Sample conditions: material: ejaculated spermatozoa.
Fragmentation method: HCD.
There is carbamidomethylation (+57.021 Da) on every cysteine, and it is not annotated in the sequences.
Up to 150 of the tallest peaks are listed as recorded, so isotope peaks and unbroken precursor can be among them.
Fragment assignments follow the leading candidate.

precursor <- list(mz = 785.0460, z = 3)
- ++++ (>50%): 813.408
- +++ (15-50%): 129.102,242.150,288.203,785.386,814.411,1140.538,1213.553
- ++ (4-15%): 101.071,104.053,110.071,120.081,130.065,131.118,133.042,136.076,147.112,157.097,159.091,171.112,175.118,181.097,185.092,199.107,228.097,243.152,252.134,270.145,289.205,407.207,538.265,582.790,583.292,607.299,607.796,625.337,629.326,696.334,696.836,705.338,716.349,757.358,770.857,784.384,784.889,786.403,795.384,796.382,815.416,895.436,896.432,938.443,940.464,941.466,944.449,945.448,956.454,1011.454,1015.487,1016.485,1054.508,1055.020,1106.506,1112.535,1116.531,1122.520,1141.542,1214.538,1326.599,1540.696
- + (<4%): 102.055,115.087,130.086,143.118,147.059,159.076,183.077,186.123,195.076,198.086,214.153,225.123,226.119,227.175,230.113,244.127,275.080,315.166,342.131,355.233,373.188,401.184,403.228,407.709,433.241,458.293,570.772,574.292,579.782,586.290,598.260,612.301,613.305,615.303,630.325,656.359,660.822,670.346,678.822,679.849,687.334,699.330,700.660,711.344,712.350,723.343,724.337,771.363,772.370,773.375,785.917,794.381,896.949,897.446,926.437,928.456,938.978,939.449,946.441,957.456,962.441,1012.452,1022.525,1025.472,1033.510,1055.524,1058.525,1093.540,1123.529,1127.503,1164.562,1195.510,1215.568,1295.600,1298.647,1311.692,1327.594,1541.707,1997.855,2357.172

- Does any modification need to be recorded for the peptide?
  No reportable modification.

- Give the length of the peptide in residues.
  22 residues.

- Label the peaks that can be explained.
  imm(E) at 102.055 | imm(M) at 104.053 | internal-PS-CO at 157.097 | imm(W) at 159.091 | internal-TP-CO at 171.112 | y1 at 175.118 | internal-TP-H2O at 181.097 | internal-PS at 185.092 | internal-TP at 199.107 | b3-H2O at 228.097 | internal-PTA-H2O at 252.134 | internal-PTA at 270.145 | y2 at 288.203 | y2 M+1 at 289.205 | y5^2 at 315.166 | internal-PTAM at 401.184 | y3 at 403.228 | y7^2 at 407.207 | y7^2 M+1 at 407.709 | b11^2 at 570.772 | b6 at 586.290 | y11^2 at 607.299 | y11^2 M+1 at 607.796 | y5-NH3 at 612.301 | y5 at 629.326 | y5 M+1 at 630.325 | b13-H2O^2 at 660.822 | b14-H2O^2 at 696.334 | b14-H2O^2 M+1 at 696.836 | y13^2 at 699.330 | b14^2 at 705.338 | y6 at 716.349 | b15^2 at 770.857 | b15^2 M+1 at 771.363 | b7 at 772.370 | b7 M+1 at 773.375 | y7-H2O at 795.384 | y7-H2O M+1 at 796.382 | y7 at 813.408 | y7 M+1 at 814.411 | y7 M+2 at 815.416 | y8-H2O at 926.437 | a9 at 928.456 | b9-H2O at 938.443 | b9-H2O M+1 at 939.449 | y8 at 944.449 | y8 M+1 at 945.448 | b9 at 956.454 | b9 M+1 at 957.456 | y9 at 1015.487 | y9 M+1 at 1016.485 | y19^2 at 1054.508 | y10 at 1116.531 | b11-H2O at 1122.520 | b11-H2O M+1 at 1123.529 | b11 at 1140.538 | b11 M+1 at 1141.542 | b15 at 1540.696 | b15 M+1 at 1541.707

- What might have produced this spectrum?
  GSTPSRWPSPSPTAMPSPEDLR [99%]

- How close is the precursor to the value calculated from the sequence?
  With a calculated m/z of 785.0462, the error comes to -0.3 ppm.

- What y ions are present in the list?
  y1, y2, y3, y5, y6, y7, y8, y9, y10, y11, y13 and y19.

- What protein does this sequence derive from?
  Protein MENT (MENT, Q9BUN1), residues 179 to 200.